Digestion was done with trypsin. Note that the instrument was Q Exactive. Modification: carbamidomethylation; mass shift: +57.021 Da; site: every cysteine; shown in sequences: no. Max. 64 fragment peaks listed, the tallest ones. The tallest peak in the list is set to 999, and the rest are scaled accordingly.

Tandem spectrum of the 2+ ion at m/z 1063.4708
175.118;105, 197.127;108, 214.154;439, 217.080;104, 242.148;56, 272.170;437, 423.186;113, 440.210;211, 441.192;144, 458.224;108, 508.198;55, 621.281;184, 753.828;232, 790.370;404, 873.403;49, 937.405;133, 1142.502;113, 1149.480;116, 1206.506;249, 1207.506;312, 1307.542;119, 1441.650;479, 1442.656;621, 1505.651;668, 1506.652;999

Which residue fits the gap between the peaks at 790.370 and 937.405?
Here the gap is 147.035, a match for methionine (M) with oxidation with its residue mass of 147.035.

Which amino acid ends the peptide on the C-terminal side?
R = arginine.

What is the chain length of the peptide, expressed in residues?
18 residues.

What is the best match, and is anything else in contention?
  QITDYPTTGPDM[Oxidation]PEYEPR, 99%

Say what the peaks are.
175.118 = y1+, 214.154 = a2+, 217.080 = int TD, 242.148 = b2+, 272.170 = y2+, 440.210 = b4-H2O+, 441.192 = b4-NH3+, 458.224 = b4+, 621.281 = b5+, 790.370 = y6+, 873.403 = y7-CH4SO+, 937.405 = y7+, 1142.502 = y10-CH4SO+, 1149.480 = y9+, 1206.506 = y10+, 1207.506 = y10+ isotope, 1307.542 = y11+, 1441.650 = y13-CH4SO+, 1442.656 = y13-CH4SO+ isotope, 1505.651 = y13+, 1506.652 = y13+ isotope

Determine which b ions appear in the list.
b2, b4 and b5.

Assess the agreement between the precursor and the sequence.
Referenced to the computed m/z of 1063.4728, the error is -1.9 ppm.

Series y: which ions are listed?
y1, y2, y6, y7, y9, y10, y11 and y13.